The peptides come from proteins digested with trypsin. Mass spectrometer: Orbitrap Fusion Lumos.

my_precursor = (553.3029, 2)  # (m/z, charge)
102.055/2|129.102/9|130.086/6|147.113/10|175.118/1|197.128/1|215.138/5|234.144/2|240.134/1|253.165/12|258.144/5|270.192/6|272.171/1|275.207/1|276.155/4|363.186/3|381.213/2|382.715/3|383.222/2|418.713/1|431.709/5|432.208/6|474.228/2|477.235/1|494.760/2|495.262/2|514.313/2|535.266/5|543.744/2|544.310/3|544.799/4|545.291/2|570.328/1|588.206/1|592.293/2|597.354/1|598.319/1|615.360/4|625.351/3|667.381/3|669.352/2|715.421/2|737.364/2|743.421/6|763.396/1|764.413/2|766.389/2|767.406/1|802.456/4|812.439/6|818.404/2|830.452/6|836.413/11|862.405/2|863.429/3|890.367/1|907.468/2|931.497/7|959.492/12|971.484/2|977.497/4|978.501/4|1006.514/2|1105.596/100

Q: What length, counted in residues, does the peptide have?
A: Its length is 9 residues.

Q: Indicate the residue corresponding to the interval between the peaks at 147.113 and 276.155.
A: Between the peaks lies a gap of 129.042, matching glutamate (E), for which the residue mass is 129.043.

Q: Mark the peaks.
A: 147.113 (y1), 276.155 (y2), 363.186 (y3), 592.293 (y5), 836.413 (y7), 418.713 (y7(2+)), 270.192 (b2), 514.313 (b4), 615.360 (b5), 743.421 (b6), 830.452 (b7), 959.492 (b8), 129.102 (y1-18), 130.086 (y1-17), 258.144 (y2-18), 818.404 (y7-18), 253.165 (b2-17), 597.354 (b5-18), 812.439 (b7-18), 715.421 (a6), 802.456 (a7), 931.497 (a8), 1105.596 (precursor), 102.055 (immonium E)

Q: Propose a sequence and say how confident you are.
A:
1. IRPFTQSEK (0.99)

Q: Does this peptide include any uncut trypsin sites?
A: None were missed.

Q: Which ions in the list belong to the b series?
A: b2, b4, b5, b6, b7 and b8.